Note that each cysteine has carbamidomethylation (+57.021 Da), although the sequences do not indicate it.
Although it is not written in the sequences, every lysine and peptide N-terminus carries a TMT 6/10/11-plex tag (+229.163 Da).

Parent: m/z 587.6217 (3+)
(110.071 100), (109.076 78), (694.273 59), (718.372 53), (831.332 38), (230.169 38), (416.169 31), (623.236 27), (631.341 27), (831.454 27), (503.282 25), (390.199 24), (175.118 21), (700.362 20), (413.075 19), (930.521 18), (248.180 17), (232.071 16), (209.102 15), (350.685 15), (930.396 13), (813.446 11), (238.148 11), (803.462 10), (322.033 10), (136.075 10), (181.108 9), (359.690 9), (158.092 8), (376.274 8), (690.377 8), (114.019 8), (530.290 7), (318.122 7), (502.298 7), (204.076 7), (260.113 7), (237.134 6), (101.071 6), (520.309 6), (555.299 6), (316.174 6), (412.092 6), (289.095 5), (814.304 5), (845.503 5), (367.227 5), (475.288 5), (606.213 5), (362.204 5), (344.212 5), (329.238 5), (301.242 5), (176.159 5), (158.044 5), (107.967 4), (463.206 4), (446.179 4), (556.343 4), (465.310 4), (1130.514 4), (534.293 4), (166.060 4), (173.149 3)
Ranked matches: {"CIQSLVHACQCR": "firm, 99%"}
Modified residues: only the fixed ones | Precursor error: -2.9 ppm | Intensity explained: 68% | Bond coverage: 10 of 11 | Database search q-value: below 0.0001 | Measured neutral mass: 1759.843 Da
Matched peaks: 110.071 = immonium H; 694.273 = y(5); 718.372 = b(4); 831.332 = y(6); 230.169 = whole tag; 416.169 = y(6)^2; 623.236 = y(4); 631.341 = b(3); 831.454 = b(5); 503.282 = b(2); 390.199 = b(1); 175.118 = y(1); 700.362 = b(4)-H2O; 930.521 = b(6); 209.102 = int. HA; 930.396 = y(7); 813.446 = b(5)-H2O; 803.462 = a(5); 181.108 = int. HA-CO; 158.092 = y(1)-NH3; 690.377 = a(4); 318.122 = y(2)-NH3; 237.134 = int. VH; 101.071 = immonium Q; 289.095 = int. CQ; 814.304 = y(6)-NH3; 475.288 = a(2); 606.213 = y(4)-NH3; 362.204 = a(1); 463.206 = y(3); 446.179 = y(3)-NH3; 1130.514 = y(9); 534.293 = b(7)^2

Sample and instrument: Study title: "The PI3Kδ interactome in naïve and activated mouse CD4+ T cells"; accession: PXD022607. The origin of the sample is Mus musculus. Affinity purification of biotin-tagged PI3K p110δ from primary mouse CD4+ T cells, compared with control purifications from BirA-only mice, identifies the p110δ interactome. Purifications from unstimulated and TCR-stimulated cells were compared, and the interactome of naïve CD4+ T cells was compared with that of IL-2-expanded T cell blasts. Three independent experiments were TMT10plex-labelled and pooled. Experimental condition: material: CD4+ T cell blasts; extract: streptavidin affinity purification; mixed: p110δ-AviTag vs control pull-down, unstimulated vs TCR-stimulated. Proteins were cut into peptides with trypsin. Instrument: Q Exactive Plus; fragmentation: HCD.